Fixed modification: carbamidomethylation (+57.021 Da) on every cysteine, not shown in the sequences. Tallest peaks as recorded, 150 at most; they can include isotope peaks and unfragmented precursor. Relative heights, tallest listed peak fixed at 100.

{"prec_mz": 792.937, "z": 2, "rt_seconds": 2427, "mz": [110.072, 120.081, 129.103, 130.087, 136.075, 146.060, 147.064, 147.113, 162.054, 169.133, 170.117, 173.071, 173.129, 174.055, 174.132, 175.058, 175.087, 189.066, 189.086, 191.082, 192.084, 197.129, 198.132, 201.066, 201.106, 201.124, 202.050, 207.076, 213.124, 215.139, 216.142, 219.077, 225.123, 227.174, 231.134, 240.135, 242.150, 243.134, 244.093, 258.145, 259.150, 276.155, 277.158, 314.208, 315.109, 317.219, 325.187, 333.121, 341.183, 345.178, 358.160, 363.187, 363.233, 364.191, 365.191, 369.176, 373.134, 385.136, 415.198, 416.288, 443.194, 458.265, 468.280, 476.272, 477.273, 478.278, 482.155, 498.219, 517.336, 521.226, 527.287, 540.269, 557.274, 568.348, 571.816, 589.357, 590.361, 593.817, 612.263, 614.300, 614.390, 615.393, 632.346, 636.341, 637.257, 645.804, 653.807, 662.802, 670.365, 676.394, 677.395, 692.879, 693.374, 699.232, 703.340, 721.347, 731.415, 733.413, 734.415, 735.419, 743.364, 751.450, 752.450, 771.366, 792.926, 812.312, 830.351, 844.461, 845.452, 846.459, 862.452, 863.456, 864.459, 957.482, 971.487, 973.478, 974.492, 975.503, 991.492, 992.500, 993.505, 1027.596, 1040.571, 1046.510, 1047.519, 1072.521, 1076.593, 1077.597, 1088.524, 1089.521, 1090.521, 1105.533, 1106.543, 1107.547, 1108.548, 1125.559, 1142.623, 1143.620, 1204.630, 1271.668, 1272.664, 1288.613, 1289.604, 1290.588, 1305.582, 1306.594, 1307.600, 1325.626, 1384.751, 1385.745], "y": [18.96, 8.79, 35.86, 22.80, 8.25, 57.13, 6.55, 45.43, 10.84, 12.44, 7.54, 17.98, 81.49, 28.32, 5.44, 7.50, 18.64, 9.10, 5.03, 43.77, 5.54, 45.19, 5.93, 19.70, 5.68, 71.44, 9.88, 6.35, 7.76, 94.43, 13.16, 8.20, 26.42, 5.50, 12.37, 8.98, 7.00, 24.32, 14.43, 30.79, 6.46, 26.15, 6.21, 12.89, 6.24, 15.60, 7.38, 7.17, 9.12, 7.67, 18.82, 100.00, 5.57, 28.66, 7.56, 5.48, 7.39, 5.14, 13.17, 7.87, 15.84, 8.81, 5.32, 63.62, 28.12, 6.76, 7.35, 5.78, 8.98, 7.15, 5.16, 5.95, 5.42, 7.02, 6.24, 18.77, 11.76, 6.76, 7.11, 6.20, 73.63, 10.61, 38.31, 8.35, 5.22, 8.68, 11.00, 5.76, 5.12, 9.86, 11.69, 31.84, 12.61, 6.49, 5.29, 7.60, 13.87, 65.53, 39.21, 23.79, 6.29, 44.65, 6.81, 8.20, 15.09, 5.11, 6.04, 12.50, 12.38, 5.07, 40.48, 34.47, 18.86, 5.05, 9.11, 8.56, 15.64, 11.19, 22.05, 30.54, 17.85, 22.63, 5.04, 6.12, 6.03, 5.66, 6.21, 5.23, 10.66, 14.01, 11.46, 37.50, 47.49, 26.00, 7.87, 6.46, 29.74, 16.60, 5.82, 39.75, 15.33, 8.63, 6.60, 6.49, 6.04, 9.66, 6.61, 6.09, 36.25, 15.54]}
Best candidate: TVLEDYIHPTVGLK (confidence 0.99)
Modifications: none
Formula: C73H117N17O22
Monoisotopic mass: 1583.8559 Da
Cleavages seen: 11 of 13
Protein: 3-oxoacyl-[acyl-carrier-protein] synthase 2 (fabF, B0MI42)
Residues whose order the peaks leave open: T1-V2, G12-L13
Matched peaks: 173.129: a2; 614.390: y6; 201.124: b2; 733.413: y13-H2O++; 147.113: y1; 751.450: y7; 1271.668: y11; 1384.751: y12; 129.103: y1-H2O; 692.879: y12++; 258.145: int(TVG); 1142.623: y10; 130.087: y1-NH3; 1027.596: y9; 110.072: imm. H; 358.160: int(LED); 1143.620: y10 iso1; 317.219: y3; 1385.745: y12 iso1; 1272.664: y11 iso1; 314.208: b3; 615.393: y6 iso1; 971.487: b8; 240.135: int(TVG-H2O); 517.336: y5; 636.341: y11++; 136.075: imm. Y; 416.288: y4; 721.347: b6; 521.226: int(LEDY); 752.450: y7 iso1; 259.150: int(TVG) iso1; 571.816: y10++; 540.269: b5-H2O; 174.132: a2 iso1; 468.280: int(PTVGL)

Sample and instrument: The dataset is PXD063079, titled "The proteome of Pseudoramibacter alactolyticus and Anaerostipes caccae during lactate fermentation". Species listed for the study: Anaerostipes caccae and Pseudoramibacter alactolyticus. Sample conditions: material: cells; time: mid-exponential phase. Protease for the digest: trypsin. Run on Q Exactive, fragmented with HCD.